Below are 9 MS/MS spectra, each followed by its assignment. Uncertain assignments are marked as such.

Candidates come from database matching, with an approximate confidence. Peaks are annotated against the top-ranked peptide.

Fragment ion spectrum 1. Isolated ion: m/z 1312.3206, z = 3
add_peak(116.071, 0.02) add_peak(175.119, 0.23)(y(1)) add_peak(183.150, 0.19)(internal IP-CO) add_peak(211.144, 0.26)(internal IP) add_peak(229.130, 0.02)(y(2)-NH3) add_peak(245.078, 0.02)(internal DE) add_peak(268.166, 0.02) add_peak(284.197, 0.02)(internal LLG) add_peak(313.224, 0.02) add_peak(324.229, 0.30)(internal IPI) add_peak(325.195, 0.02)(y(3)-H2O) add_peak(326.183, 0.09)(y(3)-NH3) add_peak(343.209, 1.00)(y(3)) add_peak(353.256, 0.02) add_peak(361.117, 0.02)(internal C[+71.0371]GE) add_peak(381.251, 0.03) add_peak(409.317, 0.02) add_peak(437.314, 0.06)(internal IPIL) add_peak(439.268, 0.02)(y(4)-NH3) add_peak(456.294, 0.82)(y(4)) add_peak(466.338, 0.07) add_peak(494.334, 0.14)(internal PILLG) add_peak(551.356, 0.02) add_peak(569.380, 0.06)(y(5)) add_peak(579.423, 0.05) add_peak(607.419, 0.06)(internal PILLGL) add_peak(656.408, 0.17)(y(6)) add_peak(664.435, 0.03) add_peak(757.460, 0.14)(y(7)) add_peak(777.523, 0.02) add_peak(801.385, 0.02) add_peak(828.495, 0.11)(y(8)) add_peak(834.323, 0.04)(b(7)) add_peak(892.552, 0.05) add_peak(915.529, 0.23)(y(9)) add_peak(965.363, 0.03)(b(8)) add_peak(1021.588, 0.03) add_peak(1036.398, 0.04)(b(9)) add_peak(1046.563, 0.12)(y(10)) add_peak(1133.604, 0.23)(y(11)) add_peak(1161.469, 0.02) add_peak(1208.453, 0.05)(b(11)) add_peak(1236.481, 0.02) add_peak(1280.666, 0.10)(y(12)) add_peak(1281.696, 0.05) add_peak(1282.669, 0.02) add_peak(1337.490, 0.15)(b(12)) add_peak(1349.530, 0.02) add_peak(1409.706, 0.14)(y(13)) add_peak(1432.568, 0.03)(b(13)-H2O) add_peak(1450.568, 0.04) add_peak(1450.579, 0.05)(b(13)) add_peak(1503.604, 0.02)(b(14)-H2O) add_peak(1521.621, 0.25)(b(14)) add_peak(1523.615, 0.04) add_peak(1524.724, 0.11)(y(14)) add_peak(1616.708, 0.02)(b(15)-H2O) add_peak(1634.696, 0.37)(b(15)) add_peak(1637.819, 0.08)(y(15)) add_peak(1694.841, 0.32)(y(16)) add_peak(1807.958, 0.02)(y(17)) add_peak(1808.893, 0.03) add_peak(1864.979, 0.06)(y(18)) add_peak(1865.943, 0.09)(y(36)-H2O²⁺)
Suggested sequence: WVGMC[+71.0371]GEMAGDEIAIPILLGLGLDEFSMSATSILPAR
P(correct): 90%

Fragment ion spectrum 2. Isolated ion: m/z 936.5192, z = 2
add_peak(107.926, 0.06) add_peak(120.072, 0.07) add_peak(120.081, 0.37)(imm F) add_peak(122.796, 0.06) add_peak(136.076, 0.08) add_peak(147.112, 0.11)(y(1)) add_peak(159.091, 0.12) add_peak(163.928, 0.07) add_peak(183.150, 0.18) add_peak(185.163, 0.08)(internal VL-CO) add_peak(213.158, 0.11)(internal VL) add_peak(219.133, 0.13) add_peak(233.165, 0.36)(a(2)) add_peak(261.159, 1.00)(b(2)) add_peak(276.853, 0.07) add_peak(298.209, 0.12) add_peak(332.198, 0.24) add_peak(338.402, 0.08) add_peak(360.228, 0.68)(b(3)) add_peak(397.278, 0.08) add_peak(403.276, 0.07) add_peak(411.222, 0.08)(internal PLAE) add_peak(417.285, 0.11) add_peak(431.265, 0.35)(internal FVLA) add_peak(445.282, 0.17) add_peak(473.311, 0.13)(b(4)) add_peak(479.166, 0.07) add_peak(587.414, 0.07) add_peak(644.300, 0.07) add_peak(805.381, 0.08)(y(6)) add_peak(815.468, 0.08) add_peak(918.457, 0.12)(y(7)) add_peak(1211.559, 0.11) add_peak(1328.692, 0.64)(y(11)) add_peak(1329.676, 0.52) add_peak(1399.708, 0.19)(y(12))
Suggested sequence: LFVLAPLAEIC[+71.0371]QQVEK
P(correct): 90%

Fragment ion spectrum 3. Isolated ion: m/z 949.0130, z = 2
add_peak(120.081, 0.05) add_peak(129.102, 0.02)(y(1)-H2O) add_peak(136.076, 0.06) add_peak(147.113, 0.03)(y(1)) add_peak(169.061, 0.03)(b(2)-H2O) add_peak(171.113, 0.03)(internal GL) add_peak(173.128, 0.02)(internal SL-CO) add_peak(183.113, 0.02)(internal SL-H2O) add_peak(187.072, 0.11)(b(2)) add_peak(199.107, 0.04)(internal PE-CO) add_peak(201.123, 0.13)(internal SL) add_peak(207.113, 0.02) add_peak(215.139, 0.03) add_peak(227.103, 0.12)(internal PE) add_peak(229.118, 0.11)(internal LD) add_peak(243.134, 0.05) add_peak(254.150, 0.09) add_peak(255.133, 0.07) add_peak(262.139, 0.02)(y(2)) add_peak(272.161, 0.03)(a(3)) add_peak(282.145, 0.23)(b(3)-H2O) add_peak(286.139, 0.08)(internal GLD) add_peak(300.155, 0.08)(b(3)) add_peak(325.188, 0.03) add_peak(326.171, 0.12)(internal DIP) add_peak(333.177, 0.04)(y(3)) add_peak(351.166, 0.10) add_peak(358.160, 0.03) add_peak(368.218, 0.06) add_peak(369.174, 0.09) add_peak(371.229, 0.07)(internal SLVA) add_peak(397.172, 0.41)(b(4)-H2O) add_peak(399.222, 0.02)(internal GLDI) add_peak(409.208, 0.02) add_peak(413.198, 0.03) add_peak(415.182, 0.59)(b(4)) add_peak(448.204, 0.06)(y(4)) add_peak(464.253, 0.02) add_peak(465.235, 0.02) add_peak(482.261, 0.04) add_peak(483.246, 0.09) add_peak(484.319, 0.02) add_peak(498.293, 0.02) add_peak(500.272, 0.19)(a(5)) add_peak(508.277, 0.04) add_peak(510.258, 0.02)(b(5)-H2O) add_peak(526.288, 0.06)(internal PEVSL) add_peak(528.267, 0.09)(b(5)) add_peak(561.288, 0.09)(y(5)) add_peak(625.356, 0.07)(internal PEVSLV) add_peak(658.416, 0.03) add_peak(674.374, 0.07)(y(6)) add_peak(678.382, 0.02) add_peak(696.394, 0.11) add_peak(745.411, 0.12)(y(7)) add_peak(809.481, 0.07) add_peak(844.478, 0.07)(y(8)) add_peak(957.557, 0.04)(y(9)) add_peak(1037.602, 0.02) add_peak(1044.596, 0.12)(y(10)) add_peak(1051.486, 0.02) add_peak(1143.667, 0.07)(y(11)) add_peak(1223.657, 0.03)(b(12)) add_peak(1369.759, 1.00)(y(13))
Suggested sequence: EGLDIPEVSLVAILDADK
P(correct): 99%
PTMs: none; Formula: C84H141N19O30; Bonds covered: 15 of 17; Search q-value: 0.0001

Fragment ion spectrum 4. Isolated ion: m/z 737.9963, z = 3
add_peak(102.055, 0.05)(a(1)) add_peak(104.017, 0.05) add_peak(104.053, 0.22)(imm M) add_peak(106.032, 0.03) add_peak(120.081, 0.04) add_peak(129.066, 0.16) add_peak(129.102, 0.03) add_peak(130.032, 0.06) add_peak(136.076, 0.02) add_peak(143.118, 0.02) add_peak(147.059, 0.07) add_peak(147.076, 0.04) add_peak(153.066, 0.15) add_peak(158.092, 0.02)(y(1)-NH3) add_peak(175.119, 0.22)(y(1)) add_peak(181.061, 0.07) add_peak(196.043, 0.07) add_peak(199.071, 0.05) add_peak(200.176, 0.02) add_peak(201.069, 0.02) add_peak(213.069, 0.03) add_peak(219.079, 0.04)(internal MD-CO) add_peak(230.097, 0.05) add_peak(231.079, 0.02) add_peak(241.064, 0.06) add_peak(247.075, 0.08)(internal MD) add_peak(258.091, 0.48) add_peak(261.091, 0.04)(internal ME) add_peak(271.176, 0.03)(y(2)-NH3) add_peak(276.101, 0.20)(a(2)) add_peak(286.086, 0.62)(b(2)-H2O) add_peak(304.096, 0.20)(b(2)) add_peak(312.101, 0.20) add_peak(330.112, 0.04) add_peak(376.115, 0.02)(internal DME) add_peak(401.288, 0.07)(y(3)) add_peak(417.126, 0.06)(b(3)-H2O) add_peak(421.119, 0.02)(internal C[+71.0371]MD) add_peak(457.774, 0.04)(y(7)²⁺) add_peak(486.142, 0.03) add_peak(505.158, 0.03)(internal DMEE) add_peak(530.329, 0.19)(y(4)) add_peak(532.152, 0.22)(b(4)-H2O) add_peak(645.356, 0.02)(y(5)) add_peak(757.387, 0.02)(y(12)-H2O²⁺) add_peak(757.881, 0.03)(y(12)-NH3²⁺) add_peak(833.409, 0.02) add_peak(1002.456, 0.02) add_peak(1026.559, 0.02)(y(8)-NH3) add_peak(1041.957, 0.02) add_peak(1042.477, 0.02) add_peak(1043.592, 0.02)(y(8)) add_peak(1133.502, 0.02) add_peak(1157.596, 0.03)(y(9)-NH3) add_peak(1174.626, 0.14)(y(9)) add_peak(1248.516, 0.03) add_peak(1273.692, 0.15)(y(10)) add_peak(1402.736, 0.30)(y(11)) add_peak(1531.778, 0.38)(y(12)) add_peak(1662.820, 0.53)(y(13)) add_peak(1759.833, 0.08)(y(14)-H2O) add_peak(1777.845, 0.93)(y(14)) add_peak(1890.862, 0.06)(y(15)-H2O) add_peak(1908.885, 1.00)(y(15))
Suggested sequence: EC[+71.0371]MDMEEVMERIDELIR
P(correct): 90%

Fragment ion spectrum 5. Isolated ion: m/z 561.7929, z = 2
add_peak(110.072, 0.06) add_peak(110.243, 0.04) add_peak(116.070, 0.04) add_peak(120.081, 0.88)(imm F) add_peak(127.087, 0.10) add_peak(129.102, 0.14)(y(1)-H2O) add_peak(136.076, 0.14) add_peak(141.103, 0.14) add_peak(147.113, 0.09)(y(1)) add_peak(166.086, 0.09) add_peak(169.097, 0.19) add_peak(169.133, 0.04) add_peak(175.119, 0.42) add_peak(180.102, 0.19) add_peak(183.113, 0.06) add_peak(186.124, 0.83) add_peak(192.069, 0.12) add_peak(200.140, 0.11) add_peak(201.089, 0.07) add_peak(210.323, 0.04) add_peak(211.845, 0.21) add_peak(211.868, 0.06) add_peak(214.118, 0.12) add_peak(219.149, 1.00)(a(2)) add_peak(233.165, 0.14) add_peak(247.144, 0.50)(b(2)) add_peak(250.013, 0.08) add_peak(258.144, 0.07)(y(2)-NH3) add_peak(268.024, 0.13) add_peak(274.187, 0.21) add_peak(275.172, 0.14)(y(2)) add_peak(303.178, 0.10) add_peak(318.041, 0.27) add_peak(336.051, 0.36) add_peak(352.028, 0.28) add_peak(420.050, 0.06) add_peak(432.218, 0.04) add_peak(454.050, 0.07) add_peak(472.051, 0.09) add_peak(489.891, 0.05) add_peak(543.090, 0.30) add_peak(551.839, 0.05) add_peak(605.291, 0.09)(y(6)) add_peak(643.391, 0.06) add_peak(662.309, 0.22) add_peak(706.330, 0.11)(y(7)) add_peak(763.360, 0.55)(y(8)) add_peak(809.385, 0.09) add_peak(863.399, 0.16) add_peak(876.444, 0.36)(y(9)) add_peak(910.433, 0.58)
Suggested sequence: VFIGTGSGEQK
P(correct): 99%
PTMs: none; Formula: C49H79N13O17; Bonds covered: 6 of 10; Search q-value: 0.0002

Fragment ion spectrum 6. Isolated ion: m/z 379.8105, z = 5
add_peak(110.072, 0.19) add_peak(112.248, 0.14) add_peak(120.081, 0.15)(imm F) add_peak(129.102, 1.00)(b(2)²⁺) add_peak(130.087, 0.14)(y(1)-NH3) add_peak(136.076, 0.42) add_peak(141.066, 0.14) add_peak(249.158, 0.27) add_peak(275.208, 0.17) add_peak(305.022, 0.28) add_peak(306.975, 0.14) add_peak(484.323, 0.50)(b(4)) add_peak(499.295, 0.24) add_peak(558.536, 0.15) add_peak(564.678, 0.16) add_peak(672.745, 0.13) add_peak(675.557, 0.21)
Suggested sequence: KKNLMKPTSFINQMSK
P(correct): 60%

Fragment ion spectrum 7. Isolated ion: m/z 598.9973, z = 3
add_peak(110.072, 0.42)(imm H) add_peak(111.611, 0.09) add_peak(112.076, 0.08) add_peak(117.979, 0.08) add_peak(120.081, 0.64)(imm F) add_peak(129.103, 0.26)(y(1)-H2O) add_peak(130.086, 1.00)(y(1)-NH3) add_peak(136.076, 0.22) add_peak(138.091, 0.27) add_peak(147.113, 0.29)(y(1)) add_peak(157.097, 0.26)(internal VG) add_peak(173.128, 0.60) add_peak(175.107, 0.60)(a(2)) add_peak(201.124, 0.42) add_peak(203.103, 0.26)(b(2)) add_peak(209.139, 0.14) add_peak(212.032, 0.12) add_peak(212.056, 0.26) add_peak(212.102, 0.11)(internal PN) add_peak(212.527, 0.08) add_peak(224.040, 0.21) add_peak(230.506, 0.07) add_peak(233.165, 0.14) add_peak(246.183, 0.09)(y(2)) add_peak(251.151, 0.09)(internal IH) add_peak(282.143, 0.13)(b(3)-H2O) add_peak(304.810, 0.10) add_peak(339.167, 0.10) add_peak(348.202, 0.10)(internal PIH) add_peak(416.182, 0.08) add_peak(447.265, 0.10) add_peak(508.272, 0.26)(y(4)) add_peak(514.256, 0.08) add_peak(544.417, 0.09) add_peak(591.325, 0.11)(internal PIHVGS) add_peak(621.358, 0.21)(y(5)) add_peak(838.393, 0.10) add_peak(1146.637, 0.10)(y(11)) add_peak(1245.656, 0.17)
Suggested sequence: TTPIHVGSPNGILDFVK
P(correct): 90%
PTMs: none; Formula: C82H131N21O24; Bonds covered: 6 of 16; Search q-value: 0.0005

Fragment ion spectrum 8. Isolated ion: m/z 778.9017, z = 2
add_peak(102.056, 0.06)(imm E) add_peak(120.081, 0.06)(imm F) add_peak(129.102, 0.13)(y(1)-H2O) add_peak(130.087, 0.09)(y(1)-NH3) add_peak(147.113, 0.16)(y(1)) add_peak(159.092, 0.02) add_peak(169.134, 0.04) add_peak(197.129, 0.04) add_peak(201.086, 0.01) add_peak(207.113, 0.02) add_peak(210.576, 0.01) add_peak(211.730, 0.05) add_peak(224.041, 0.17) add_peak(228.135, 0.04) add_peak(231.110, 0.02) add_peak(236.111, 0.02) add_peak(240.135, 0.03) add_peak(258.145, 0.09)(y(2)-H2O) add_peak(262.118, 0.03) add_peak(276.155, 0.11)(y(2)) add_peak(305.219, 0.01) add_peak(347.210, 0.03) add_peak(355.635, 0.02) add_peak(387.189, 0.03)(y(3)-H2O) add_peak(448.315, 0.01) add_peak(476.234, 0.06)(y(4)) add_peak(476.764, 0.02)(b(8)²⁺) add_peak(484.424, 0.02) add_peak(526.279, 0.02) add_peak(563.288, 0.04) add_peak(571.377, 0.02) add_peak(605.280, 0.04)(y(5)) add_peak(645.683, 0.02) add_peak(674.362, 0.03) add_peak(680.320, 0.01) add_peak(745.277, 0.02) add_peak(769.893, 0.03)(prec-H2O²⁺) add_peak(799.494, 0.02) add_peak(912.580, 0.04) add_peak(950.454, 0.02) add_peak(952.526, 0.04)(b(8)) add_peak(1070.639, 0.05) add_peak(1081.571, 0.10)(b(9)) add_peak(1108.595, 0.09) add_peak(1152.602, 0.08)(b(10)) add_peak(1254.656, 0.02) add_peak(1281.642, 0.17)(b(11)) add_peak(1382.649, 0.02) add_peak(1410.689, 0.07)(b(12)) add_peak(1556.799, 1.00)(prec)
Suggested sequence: (-17.03)-QVPFRELVEAEEK
P(correct): 90%
PTMs: cyclisation to pyroglutamate on the N-terminus; Formula: C70H109N17O23; Bonds covered: 5 of 12; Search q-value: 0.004

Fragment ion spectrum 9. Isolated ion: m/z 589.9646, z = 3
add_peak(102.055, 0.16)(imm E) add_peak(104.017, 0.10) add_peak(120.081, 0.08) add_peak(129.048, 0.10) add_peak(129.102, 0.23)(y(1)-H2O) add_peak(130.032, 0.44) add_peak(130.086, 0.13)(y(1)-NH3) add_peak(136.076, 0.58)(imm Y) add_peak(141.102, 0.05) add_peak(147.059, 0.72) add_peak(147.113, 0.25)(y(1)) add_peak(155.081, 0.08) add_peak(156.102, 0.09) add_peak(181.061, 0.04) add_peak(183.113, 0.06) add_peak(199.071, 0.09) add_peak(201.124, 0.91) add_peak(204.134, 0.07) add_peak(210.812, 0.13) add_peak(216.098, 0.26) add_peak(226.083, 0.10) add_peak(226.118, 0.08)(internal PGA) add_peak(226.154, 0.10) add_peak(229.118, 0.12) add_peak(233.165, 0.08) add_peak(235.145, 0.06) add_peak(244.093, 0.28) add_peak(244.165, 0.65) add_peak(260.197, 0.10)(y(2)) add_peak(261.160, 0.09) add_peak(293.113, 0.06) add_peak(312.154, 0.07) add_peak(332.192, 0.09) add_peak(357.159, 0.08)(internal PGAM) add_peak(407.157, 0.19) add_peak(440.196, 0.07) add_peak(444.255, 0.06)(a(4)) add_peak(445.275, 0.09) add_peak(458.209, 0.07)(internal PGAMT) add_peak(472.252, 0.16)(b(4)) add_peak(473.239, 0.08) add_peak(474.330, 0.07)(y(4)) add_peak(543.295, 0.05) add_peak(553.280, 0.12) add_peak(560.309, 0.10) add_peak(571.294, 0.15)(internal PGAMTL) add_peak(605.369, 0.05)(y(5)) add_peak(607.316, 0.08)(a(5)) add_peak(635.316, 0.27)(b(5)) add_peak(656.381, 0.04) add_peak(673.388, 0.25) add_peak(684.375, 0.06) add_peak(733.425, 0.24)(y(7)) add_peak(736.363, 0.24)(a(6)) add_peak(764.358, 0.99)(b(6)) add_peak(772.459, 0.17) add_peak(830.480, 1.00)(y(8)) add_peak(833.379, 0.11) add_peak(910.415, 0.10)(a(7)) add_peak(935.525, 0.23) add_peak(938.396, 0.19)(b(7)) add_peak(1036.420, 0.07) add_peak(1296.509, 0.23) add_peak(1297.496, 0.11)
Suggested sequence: SREVYEC[+71.0371]PGAMTLIK
P(correct): 90%

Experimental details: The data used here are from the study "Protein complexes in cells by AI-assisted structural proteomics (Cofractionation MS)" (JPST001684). The biological material was derived from Bacillus subtilis subsp. subtilis str. 168. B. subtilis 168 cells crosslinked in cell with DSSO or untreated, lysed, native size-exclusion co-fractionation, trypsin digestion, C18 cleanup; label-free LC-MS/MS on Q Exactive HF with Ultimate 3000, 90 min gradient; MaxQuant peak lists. Digestion enzyme: trypsin.